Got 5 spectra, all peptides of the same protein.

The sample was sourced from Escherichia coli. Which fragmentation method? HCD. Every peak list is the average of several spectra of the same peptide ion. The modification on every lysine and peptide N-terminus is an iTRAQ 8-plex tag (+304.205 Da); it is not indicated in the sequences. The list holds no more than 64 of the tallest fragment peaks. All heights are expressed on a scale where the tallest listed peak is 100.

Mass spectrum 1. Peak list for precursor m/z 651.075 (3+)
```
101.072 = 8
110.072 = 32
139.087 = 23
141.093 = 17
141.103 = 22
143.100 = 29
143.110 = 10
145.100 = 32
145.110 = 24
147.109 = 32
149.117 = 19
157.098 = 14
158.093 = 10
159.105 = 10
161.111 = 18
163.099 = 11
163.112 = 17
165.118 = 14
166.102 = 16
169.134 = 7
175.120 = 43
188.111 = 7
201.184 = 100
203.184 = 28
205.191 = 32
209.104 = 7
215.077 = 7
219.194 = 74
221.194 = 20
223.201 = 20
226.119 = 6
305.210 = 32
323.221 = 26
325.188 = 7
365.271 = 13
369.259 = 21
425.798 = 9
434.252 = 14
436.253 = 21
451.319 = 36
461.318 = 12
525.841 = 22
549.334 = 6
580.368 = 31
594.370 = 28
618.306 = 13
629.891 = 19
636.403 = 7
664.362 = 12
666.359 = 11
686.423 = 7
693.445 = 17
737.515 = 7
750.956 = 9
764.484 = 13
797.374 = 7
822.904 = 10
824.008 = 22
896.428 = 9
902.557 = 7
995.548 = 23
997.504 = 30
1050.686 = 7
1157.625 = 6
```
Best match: KLAEHALEK (prob. 0.99)
Peak labels: 110.072 [imm(H)] | 305.210 [whole tag] | 369.259 [b1^2+] | 425.798 [b2^2+] | 451.319 [y1] | 461.318 [b3^2+] | 525.841 [b4^2+] | 580.368 [y2] | 594.370 [b5^2+] | 629.891 [b6^2+] | 686.423 [b7^2+] | 693.445 [y3] | 737.515 [b1] | 750.956 [b8^2+] | 764.484 [y4] | 1050.686 [b4]

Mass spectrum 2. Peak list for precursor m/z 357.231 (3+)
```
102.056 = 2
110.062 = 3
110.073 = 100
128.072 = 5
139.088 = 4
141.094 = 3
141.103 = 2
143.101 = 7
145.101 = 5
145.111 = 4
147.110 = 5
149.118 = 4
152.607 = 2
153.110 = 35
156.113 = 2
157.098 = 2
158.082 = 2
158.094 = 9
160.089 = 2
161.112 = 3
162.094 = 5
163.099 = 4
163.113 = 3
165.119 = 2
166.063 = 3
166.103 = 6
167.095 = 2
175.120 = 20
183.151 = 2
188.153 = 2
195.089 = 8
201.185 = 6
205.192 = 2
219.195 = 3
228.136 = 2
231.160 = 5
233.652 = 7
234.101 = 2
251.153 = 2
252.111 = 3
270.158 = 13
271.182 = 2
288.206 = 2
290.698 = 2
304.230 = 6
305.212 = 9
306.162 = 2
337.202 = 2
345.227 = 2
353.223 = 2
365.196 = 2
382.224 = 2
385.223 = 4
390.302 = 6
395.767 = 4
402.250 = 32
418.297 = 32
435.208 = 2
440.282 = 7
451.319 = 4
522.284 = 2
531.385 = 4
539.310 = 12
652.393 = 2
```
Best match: LIHGGLR (prob. 0.99)
Peak labels: 110.073 [imm(H)] | 158.094 [y1-NH3] | 167.095 [int. HG-CO] | 175.120 [y1] | 195.089 [int. HG] | 228.136 [int. GGL] | 251.153 [int. IH] | 252.111 [int. HGG] | 270.158 [y5^2+] | 271.182 [y2-NH3] | 288.206 [y2] | 305.212 [whole tag] | 345.227 [y3] | 365.196 [int. IHGG] | 385.223 [y4-NH3] | 390.302 [a1] | 402.250 [y4] | 418.297 [b1] | 522.284 [y5-NH3] | 531.385 [b2] | 539.310 [y5] | 652.393 [y6]

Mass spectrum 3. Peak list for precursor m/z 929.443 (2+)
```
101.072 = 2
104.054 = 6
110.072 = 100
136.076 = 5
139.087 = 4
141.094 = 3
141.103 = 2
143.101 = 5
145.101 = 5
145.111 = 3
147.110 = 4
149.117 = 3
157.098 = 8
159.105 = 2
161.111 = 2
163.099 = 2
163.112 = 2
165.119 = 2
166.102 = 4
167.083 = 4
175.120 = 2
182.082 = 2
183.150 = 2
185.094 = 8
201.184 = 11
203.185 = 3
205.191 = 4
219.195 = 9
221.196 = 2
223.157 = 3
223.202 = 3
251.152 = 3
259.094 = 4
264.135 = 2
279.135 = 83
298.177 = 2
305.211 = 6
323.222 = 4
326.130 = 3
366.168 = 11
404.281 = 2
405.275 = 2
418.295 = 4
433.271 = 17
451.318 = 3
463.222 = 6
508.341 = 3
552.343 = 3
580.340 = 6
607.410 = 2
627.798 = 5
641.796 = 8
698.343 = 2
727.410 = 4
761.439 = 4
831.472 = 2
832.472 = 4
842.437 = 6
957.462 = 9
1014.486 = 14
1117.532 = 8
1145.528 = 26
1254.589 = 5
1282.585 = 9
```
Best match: QFFDDGMHLPSPY (prob. 0.99)
Peak labels: 101.072 [imm(Q)] | 104.054 [imm(M)] | 110.072 [imm(H)] | 136.076 [imm(Y)] | 157.098 [int. PS-CO] | 167.083 [int. PS-H2O] | 182.082 [y1] | 185.094 [int. PS] | 223.157 [int. HL-CO] | 251.152 [int. HL] | 279.135 [y2] | 298.177 [int. LPS] | 305.211 [whole tag] | 326.130 [int. GMH] | 366.168 [y3] | 405.275 [a1] | 433.271 [b1] | 463.222 [y4] | 552.343 [a2] | 580.340 [b2] | 641.796 [b8^2+] | 698.343 [b9^2+] | 727.410 [b3] | 842.437 [b4] | 957.462 [b5] | 1014.486 [b6] | 1117.532 [a7] | 1145.528 [b7] | 1254.589 [a8] | 1282.585 [b8]

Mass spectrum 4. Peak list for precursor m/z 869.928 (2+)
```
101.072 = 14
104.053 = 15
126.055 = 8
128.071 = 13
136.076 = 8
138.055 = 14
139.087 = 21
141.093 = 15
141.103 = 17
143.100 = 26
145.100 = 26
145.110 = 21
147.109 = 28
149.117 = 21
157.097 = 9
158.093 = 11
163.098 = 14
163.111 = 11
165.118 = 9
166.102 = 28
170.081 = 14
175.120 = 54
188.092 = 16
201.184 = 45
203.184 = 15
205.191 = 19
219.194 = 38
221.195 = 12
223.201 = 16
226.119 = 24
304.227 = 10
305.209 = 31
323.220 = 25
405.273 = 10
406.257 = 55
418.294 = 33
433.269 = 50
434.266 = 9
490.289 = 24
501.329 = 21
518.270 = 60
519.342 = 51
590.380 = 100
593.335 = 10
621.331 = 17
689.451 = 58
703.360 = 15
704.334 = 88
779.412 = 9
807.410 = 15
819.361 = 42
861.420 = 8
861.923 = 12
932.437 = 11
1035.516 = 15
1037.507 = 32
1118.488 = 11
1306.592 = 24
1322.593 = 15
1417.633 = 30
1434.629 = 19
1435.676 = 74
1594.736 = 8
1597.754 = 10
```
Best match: QGMWLN(+0.98)ADQQSR (prob. 0.99)
Peak labels: 101.072 [imm(Q)] | 104.053 [imm(M)] | 158.093 [y1-NH3] | 175.120 [y1] | 305.209 [whole tag] | 405.273 [a1] | 433.269 [b1] | 434.266 [b1 13C] | 490.289 [b2] | 518.270 [y4] | 593.335 [a3] | 621.331 [b3] | 704.334 [y6] | 779.412 [a4] | 807.410 [b4] | 819.361 [y7] | 861.420 [precursor-NH3^2+] | 861.923 [precursor-NH3^2+ 13C] | 932.437 [y8] | 1035.516 [b6] | 1118.488 [y9] | 1306.592 [y11]

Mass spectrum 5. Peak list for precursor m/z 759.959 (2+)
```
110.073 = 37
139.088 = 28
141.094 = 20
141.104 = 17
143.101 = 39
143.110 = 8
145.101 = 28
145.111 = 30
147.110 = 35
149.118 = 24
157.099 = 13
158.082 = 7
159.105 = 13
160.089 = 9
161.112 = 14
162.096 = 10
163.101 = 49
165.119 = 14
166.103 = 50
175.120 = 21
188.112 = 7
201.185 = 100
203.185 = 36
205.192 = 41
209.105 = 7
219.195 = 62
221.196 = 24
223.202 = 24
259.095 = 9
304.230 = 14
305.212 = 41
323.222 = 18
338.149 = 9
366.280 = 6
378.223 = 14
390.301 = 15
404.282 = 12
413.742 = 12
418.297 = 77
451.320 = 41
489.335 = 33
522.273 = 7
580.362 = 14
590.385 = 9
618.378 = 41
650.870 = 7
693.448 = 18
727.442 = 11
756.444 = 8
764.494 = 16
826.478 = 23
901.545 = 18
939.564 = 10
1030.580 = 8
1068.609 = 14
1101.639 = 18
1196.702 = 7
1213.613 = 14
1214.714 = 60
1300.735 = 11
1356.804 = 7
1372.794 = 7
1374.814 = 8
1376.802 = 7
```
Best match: LAEHALEK (prob. 0.99)
Peak labels: 110.073 [imm(H)] | 305.212 [whole tag] | 338.149 [int. AEH] | 378.223 [b4^2+] | 390.301 [a1] | 413.742 [b5^2+] | 418.297 [b1] | 451.320 [y1] | 489.335 [b2] | 580.362 [y2] | 590.385 [a3] | 618.378 [b3] | 693.448 [y3] | 764.494 [y4] | 826.478 [b5] | 901.545 [y5] | 939.564 [b6] | 1030.580 [y6] | 1068.609 [b7] | 1101.639 [y7]

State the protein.
Aerobic glycerol-3-phosphate dehydrogenase (glpD, P13035).

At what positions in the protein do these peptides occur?
LIHGGLR (48-54), QFFDDGMHLPSPY (212-224), KLAEHALEK (360-368), LAEHALEK (361-368), QGMWLNADQQSR (473-484).

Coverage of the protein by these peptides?
Of 501 residues, they cover 41 (8%).